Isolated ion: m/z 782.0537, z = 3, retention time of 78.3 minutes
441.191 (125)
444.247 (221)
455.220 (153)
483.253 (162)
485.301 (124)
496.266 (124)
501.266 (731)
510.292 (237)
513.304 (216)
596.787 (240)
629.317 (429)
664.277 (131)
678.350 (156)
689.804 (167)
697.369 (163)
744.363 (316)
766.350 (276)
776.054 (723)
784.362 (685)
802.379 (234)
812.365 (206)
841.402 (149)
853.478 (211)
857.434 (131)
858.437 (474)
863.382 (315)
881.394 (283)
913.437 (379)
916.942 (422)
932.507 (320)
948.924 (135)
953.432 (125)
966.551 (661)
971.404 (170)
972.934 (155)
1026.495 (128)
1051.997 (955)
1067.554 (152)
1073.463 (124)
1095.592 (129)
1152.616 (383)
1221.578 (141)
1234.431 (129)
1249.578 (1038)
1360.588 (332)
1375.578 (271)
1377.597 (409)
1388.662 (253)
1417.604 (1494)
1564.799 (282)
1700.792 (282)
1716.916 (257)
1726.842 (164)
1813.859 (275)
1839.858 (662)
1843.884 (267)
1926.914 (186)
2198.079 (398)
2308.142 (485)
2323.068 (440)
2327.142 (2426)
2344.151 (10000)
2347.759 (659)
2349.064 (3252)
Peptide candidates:
1. IKGDVPSVGLEGPDVDLQGPEAK with an aluminium ion in place of three protons (+23.958 Da); the site is not settled, probability 90%
Protein: Neuroblast differentiation-associated protein AHNAK (AHNAK, Q09666)
Taxon: Homo sapiens
Fragment ions:
- y(4), 444.247
- y(5)-H2O, 483.253
- y(5), 501.266
- b(5), 513.304
- y(6), 629.317
- y(13) 2+, 689.804
- b(15) 2+, 744.363
- y(15)-NH3 2+, 766.350
- p-H2O 3+, 776.054
- b(9), 853.478
- y(8), 857.434
- b(17) 2+, 858.437
- b(18)-H2O 2+, 913.437
- b(10), 966.551
- y(21) 2+, 1051.997
- b(11), 1095.592
- b(12), 1152.616
- y(12), 1249.578
- y(13)-H2O, 1360.588
- b(14), 1388.662
- y(18)-H2O, 1813.859
- b(18), 1843.884
- b(22), 2198.079
- p, 2344.151

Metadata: Species sampled: Homo sapiens. Conditions of this sample: material: esophageal biopsy. Cleavage enzyme: trypsin. Recorded on timsTOF Pro 2.